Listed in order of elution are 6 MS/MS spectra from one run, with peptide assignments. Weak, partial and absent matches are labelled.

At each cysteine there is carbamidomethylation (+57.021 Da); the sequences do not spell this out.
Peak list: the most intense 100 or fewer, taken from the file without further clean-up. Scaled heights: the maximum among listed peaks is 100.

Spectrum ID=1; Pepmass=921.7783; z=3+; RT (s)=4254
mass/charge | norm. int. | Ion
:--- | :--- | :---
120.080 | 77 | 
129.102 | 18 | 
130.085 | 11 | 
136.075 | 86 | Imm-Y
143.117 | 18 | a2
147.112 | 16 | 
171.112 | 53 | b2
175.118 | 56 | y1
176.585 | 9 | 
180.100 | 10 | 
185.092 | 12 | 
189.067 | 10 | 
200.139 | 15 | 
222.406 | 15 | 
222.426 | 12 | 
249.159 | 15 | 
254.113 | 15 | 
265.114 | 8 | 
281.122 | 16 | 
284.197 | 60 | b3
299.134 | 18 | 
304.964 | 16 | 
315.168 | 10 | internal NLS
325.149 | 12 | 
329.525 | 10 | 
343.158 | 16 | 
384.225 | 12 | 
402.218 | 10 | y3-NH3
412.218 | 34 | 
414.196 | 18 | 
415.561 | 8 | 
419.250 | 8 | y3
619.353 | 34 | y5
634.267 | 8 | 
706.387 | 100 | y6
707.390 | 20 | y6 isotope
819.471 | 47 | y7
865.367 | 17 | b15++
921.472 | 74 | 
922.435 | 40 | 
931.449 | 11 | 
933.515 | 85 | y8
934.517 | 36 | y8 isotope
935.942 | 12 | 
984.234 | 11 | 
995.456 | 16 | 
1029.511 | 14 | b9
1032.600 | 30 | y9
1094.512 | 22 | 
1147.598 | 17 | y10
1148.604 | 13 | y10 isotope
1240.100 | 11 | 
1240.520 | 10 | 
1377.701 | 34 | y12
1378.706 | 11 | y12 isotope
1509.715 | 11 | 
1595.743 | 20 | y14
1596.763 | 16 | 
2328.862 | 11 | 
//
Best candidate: LGLYTNTEHHSMTEDVNLSTVMLR selected as M+2 (99%)
Mods: none | Bond coverage: 13 of 23 | Taxon: Mus musculus

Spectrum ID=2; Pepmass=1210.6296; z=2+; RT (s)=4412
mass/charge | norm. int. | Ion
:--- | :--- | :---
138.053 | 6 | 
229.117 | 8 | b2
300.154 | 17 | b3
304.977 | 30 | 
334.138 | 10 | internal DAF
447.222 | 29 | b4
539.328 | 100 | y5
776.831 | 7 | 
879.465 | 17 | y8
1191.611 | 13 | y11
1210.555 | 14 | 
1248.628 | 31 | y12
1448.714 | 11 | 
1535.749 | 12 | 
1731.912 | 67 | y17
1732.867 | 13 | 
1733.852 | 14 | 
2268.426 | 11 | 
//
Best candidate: LDAFLQPVSSLGPSQPQDPAPVR selected as M+1 (90%)
Mods: none | Bond coverage: 8 of 22 | Taxon: Mus musculus

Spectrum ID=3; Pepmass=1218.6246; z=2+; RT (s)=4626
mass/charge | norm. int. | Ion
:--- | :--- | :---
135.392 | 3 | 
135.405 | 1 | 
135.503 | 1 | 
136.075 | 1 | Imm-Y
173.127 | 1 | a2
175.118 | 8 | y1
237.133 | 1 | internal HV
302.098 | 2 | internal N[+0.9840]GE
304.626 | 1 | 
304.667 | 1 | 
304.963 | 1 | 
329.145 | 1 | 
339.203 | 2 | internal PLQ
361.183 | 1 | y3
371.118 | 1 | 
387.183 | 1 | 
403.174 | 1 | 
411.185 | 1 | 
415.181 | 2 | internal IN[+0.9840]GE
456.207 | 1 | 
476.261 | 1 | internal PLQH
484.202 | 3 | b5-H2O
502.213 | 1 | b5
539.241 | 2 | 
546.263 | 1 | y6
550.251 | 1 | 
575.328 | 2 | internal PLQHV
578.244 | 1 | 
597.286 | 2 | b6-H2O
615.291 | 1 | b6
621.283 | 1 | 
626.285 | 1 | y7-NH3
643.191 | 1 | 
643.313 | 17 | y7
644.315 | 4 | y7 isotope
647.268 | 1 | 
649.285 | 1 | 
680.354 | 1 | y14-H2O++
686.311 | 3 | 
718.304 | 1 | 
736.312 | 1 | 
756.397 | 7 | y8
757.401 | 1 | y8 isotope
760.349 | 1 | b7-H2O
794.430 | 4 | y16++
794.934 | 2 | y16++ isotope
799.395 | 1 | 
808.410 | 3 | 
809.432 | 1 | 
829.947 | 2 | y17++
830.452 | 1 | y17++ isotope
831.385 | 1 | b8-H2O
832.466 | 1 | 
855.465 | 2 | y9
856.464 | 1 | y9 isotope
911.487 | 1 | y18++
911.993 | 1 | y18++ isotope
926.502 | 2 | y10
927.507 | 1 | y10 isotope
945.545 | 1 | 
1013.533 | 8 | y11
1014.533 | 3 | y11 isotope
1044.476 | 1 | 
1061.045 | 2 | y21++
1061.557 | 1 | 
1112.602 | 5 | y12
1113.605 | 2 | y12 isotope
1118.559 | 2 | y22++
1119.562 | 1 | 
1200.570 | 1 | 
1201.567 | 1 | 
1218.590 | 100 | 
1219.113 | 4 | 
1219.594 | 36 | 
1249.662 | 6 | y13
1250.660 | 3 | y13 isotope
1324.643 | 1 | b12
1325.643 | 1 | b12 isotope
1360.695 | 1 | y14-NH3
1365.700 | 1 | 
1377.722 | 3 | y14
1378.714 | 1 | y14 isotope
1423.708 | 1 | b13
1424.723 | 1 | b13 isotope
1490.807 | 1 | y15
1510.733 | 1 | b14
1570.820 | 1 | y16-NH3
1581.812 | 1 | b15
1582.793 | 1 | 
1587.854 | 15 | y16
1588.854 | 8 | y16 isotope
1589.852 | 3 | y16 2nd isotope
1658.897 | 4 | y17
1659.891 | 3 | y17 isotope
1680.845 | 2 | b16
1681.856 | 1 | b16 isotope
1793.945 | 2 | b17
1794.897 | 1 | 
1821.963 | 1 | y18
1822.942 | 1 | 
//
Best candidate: SIN[+0.9840]GELYAPLQHVSAVLPGGAADR (98%)
Mods: deamidation on N3 | Bond coverage: 18 of 23 | Taxon: Mus musculus

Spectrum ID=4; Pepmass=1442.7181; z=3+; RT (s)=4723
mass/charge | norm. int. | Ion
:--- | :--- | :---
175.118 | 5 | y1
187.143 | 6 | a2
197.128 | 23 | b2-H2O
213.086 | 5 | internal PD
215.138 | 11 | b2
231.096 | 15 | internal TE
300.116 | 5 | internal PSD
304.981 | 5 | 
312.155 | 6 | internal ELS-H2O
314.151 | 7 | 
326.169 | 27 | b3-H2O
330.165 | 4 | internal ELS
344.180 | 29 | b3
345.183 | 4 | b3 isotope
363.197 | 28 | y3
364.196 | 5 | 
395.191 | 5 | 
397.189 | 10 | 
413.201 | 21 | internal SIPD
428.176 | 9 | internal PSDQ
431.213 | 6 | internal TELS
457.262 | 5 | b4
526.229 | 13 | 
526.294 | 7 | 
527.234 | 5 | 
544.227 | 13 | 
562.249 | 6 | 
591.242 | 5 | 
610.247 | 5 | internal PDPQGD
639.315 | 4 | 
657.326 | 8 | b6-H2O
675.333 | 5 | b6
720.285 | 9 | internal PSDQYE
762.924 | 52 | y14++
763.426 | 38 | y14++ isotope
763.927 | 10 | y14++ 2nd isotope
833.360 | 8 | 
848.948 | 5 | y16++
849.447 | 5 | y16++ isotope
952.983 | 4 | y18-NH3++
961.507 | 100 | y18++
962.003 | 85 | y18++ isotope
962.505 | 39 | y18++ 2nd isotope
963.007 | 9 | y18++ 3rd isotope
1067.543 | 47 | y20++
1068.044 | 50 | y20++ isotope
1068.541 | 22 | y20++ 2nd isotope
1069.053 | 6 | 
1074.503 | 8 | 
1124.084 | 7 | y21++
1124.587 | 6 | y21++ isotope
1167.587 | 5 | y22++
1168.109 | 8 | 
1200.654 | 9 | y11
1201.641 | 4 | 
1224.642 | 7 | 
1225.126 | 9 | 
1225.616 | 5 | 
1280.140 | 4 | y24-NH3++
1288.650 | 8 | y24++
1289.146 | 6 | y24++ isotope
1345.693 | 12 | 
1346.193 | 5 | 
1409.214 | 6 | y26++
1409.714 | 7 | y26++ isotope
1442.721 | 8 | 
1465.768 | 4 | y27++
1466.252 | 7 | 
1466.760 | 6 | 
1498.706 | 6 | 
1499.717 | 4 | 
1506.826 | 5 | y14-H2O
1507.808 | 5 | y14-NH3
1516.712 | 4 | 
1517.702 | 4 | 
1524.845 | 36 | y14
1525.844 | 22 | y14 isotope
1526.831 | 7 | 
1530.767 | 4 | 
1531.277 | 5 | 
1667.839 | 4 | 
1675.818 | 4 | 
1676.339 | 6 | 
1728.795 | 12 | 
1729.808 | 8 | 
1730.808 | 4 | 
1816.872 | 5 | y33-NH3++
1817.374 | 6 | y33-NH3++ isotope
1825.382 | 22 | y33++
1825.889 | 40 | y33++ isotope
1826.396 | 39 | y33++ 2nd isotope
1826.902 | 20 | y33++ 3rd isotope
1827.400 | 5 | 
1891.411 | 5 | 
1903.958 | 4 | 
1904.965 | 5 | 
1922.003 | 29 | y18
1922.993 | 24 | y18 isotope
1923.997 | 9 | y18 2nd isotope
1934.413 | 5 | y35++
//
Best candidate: ITELSMPSDQYELQLQNSIPDPQGDPARPVAILTQDTSR selected as M+2 (98%)
Mods: none | Bond coverage: 16 of 38 | Taxon: Mus musculus

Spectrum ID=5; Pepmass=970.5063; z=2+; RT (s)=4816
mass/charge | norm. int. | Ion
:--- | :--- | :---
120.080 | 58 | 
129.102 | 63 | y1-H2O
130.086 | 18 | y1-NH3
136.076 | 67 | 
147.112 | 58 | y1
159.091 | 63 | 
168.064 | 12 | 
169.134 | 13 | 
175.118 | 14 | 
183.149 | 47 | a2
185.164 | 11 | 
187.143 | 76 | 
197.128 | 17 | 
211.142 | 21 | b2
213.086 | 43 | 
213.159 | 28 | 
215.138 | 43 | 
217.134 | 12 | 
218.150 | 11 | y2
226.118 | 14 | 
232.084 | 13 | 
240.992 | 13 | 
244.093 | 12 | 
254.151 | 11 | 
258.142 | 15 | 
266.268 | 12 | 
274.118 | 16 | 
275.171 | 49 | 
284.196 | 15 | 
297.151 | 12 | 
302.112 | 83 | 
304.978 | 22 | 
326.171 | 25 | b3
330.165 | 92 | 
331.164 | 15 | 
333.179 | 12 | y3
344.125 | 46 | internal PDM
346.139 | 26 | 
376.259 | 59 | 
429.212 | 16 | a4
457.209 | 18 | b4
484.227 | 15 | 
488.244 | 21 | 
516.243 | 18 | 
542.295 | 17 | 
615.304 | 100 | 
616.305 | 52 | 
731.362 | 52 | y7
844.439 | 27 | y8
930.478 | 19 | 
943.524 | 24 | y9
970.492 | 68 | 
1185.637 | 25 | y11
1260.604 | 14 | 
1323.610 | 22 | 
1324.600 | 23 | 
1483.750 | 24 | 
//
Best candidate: LPDMLNAEIVLGNVQN[+0.9840]AK (75%) / LPDMLNAEIVLGN[+0.9840]VQNAK (20%)
The fragments leave the site open.
Taxon: Mus musculus

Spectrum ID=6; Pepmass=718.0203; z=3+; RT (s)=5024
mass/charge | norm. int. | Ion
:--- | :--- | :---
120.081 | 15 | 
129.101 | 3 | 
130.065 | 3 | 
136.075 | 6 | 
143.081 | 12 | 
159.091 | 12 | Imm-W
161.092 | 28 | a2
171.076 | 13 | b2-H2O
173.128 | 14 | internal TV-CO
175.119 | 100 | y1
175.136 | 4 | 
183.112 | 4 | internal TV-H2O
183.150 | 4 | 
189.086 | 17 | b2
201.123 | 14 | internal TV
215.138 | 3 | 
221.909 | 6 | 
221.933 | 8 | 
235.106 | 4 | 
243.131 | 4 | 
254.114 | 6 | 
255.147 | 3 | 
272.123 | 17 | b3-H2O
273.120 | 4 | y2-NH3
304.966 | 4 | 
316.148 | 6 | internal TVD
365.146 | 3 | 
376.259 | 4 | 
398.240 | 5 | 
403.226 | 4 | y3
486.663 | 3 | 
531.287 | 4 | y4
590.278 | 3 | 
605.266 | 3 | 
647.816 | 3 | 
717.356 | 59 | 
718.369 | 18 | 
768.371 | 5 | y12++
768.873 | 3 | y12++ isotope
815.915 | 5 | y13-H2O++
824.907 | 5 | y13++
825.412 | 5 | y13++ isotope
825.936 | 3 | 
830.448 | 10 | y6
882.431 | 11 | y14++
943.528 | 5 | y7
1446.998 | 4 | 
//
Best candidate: TSTVDLPIESQLLWQLDR plus a calcium ion in place of two protons (+37.947 Da), site not determined (90%)
Taxon: Mus musculus

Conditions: Sample species: Mus musculus. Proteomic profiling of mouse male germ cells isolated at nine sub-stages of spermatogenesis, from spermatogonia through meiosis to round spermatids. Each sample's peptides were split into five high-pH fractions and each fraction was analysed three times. The proteins underwent trypsin digestion. Mass spectrometer Q Exactive HF, fragmentation HCD.